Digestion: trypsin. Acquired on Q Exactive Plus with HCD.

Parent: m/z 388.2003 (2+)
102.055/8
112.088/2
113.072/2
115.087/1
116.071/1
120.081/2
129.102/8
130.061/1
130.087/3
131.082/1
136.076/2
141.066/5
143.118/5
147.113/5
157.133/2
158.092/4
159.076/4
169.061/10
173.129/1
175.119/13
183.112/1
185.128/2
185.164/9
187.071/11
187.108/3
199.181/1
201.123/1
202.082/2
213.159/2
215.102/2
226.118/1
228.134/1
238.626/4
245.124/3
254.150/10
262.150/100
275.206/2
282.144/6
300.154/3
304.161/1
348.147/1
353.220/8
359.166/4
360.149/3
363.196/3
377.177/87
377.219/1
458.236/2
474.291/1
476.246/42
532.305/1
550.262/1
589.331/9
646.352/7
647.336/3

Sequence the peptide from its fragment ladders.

The neutral mass of the precursor (m/z 388.2003, 2+) is 774.386 Da.

From a start of water plus a proton (19.018), the y ions read from the C-terminal end:
y1 175.119: +156.101 = R
y2 262.150: +87.031 = S
y3 377.177: +115.027 = D
y4 476.246: +99.069 = V
y5 589.331: +113.085 = L/I
y6 646.352: +57.021 = G
Between the last y ion and the whole peptide (MH+): 129.04 = E

b series, read from the N-terminus, beginning at a proton (1.007):
b ion 187.071: +186.064 = perhaps W, or A + D, or E + G (order unknown)
b ion 300.154: +113.083 = L/I

EGLVDSR is the matched peptide, and its calculated mass is 774.387 Da. The steps do not tell L from I, so the letters chosen there are not shown by the ladders.

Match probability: 99%
Marked peaks:
- a(1), 102.055
- R-NH3 immonium, 112.088
- y(1)-NH3, 158.092
- a(2), 159.076
- b(2)-H2O, 169.061
- y(1), 175.119
- int. LV-CO, 185.164
- b(2), 187.071
- int. VD-CO, 187.108
- int. LV, 213.159
- int. VD, 215.102
- y(4)++, 238.626
- y(2)-NH3, 245.124
- y(2), 262.150
- b(3)-H2O, 282.144
- b(3), 300.154
- y(3)-H2O, 359.166
- y(3)-NH3, 360.149
- y(3), 377.177
- y(4)-H2O, 458.236
- y(4), 476.246
- y(5), 589.331
- y(6), 646.352